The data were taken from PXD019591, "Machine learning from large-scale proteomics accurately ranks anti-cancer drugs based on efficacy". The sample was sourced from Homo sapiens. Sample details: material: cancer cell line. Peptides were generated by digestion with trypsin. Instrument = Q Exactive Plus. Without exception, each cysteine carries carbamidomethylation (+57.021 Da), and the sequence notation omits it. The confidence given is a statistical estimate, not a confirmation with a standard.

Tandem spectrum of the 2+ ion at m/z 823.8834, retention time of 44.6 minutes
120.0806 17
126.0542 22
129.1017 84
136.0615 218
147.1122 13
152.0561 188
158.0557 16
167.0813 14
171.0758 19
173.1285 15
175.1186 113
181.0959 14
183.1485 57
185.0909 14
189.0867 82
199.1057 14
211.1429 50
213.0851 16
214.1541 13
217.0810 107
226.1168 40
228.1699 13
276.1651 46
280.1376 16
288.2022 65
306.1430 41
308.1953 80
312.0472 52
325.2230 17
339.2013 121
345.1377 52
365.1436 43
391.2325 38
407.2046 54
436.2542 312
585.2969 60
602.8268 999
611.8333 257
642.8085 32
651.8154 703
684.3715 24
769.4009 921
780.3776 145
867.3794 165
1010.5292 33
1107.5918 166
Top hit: SEQPPLQPS[+79.9663]PVMTR
Chance of being right: 99%
Modifications: phosphorylation on S9
Mass error: -0.8 ppm
Share of listed intensity explained: 77%
Source protein: Torsin-1A-interacting protein 1 (TOR1AIP1, Q5JTV8)
Location: 135-148
Residues the ladder does not order: S1-E2, P4-Q7, P8-V11
Peaks accounted for: y1 175.1186, y2 276.1651, y3 407.2046, y7 867.3794, y11 2+ 651.8154, b2 217.0810, b3 345.1377, b7 780.3776, y7-H3PO4 769.4009, y9-H3PO4 1010.5292, y10-H3PO4 1107.5918, y11-H3PO4 2+ 602.8268, y11-H2O 2+ 642.8085, a2 189.0867, internal-PL-CO 183.1485, internal-PL 211.1429, internal-QP 226.1168, internal-PPL 308.1953, internal-PLQ 339.2013, internal-QPPL 436.2542